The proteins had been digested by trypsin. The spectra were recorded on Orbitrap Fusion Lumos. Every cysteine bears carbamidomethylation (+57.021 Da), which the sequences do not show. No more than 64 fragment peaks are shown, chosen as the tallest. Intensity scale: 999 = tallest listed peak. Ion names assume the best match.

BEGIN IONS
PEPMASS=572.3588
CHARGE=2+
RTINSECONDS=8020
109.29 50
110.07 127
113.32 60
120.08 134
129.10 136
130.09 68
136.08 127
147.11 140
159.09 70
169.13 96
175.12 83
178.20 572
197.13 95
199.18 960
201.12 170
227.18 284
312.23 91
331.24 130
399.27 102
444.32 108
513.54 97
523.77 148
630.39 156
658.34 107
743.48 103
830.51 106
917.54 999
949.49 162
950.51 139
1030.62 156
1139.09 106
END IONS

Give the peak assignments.
- y1-H2O, 129.10
- y1-NH3, 130.09
- y1, 147.11
- immonium W, 159.09
- a2, 199.18
- internal LS, 201.12
- b2, 227.18
- y3, 331.24
- y4, 444.32
- y5, 630.39
- y6, 743.48
- y7, 830.51
- y8, 917.54
- y9, 1030.62

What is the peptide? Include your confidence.
LLSSLWLALK
Confidence: almost certain, 99%
Other possibilities: n/a

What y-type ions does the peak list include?
y1, y3, y4, y5, y6, y7, y8 and y9.

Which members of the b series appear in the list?
b2.

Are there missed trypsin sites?
None were missed.